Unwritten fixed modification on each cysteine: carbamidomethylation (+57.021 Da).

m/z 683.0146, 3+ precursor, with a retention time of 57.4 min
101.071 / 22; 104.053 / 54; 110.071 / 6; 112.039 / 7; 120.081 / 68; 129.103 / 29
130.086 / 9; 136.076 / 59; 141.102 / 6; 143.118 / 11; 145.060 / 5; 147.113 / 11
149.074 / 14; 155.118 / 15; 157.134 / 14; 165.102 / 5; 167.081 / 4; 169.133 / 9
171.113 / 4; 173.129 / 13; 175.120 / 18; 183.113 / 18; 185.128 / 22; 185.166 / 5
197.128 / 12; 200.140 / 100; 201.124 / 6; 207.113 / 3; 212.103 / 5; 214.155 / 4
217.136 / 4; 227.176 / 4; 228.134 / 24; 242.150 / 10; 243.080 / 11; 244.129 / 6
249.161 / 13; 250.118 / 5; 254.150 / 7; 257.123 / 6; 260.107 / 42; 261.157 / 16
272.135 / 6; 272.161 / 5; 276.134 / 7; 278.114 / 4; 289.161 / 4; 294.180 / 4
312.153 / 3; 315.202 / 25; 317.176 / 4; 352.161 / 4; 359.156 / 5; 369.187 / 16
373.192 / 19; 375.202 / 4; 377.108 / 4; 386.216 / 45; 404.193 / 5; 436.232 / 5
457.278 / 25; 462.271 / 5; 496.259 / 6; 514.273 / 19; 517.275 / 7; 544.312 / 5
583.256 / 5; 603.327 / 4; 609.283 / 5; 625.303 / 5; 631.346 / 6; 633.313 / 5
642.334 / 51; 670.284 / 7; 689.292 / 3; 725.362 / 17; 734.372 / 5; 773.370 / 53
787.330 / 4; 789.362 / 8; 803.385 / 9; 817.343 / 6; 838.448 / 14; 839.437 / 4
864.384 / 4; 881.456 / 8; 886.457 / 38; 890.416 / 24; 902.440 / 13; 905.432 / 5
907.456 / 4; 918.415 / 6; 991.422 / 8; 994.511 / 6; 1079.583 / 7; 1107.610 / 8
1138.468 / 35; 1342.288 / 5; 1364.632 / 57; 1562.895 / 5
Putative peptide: FQQLIEDLGISGDSSPVNK
Estimated probability: 0.99
Modified residues: none
Formula: C89H143N23O32
Theoretical neutral mass: 2046.0269 Da
Precursor mass error: -2.4 ppm
Matched intensity: 21%
Bond coverage: 10 of 18
Protein match: Uncharacterized protein (TPE_1238, S5ZZL3)
Protein positions: 132-150
Ion assignments: Imm-Q at 101.071, Imm-F at 120.081, y1-H2O at 129.103, y1-NH3 at 130.086, y1 at 147.113, y2-NH3 at 244.129, y2 at 261.157, b2 at 276.134, b3 at 404.193, y4 at 457.278, b4 at 517.275, y5 at 544.312, y6 at 631.346, y8 at 803.385, y17++ at 886.457, y9 at 890.416
Looks chimeric with: IASLMDDGVAAVIM(+15.99)QQPNR [z=3] - y1 at 175.120, b2 at 185.128, b3 at 272.161, y2 at 289.161, y3 at 386.216, y4 at 514.273, y5 at 642.334, y6 at 789.362

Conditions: The sample: organism: Treponema pedis; material: cell pellet. Digested with trypsin. Instrument = Q Exactive.